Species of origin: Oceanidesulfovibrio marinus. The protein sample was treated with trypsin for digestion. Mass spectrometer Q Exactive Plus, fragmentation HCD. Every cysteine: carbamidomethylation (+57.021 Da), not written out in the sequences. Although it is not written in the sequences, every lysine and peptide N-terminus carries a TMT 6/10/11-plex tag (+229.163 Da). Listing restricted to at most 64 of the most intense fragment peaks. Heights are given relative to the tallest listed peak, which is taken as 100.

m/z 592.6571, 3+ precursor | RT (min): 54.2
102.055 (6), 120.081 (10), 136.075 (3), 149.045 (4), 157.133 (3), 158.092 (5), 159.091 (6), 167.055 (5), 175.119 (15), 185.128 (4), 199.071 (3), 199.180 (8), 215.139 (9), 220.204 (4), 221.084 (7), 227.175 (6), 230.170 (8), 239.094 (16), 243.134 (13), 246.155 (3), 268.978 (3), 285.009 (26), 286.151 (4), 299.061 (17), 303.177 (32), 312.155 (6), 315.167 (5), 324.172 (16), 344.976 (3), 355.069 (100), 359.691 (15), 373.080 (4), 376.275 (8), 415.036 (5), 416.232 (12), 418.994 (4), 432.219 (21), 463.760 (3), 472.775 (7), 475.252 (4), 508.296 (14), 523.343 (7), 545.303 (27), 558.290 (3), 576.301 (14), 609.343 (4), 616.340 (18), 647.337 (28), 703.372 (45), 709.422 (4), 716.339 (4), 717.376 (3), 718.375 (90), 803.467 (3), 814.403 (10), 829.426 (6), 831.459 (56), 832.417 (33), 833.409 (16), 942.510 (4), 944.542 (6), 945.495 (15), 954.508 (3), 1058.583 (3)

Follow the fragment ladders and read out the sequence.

The 3+ precursor at m/z 592.6571 corresponds to a neutral mass of 1774.949 Da.

Here is the y series, read from the C-terminus and starting from water plus a proton (19.018):
y1 175.119: +156.101 = R
y2 246.155: +71.036 = A
y3 303.177: +57.022 = G
y4 432.219: +129.042 = E
y5 545.303: +113.084 = L/I
y6 616.340: +71.037 = A
y7 703.372: +87.032 = S
y8 832.417: +129.045 = E
y9 945.495: +113.078 = L/I
y10 1058.583: +113.088 = L/I
How far from the last y ion to MH+? 717.37 = a gap (residues unknown)

Here is the b series, read from the N-terminus and starting from a proton (1.007):
b2 475.252: +474.245 = maybe M + N, after taking off the terminal +229.16; order not shown
b3 576.301: +101.049 = T
b4 647.337: +71.036 = A
b5 718.375: +71.038 = A
b6 831.459: +113.084 = L/I
b7 944.542: +113.083 = L/I

These steps get as far as [474.245]TAALLESALEGAR, leaving the gaps open. L is written for L/I.

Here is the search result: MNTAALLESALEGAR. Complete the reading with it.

474.245: (tmt)-MN, 474.246 by calculation
Total: 1774.945 Da calculated, 1774.949 Da from the precursor.

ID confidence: 99%
Matched peaks: 102.055: imm. E; 157.133: int. AL-CO; 158.092: y1-NH3; 175.119: y1; 185.128: int. AL; 199.180: int. LL-CO; 215.139: int. LE-CO; 227.175: int. LL; 230.170: whole tag; 243.134: int. LE; 246.155: y2; 286.151: y3-NH3; 303.177: y3; 432.219: y4; 475.252: b2; 545.303: y5; 558.290: b3-H2O; 576.301: b3; 616.340: y6; 647.337: b4; 703.372: y7; 718.375: b5; 803.467: a6; 814.403: y8-H2O; 831.459: b6; 832.417: y8; 944.542: b7; 945.495: y9; 1058.583: y10